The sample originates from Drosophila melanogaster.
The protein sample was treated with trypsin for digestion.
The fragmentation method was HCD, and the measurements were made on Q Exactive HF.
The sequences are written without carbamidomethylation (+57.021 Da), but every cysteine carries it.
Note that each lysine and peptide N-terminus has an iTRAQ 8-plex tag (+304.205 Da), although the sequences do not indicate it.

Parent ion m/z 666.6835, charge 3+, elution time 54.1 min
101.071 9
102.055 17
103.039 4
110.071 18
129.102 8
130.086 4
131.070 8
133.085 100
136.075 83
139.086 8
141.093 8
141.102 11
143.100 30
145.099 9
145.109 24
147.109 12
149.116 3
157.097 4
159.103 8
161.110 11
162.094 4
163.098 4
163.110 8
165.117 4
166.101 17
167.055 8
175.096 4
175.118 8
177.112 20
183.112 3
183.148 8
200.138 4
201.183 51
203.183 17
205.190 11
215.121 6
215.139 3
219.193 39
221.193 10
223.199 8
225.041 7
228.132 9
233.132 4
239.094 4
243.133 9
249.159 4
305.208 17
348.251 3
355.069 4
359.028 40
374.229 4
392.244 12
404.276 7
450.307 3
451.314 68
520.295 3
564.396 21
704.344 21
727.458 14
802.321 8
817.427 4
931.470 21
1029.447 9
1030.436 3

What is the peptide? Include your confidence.
SQS(ph)DLNLEYLK (prob. 0.99)

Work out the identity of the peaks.
ion	m/z
Imm-Q	101.071
Imm-E	102.055
Imm-Y	136.075
whole tag	305.208
b1	392.244
y1	451.314
b2	520.295
y2	564.396
b4-H3PO4	704.344
y3	727.458
b4	802.321
b5-H3PO4	817.427
b6-H3PO4	931.470
b6	1029.447

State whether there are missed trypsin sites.
Zero.

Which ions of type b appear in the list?
b1, b2, b4 and b6.

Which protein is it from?
MIP25505p (NEST:bs01f06, Q8IRP3), residues 311 to 321; number of other genes with the same peptide: 1.

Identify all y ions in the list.
y1, y2 and y3.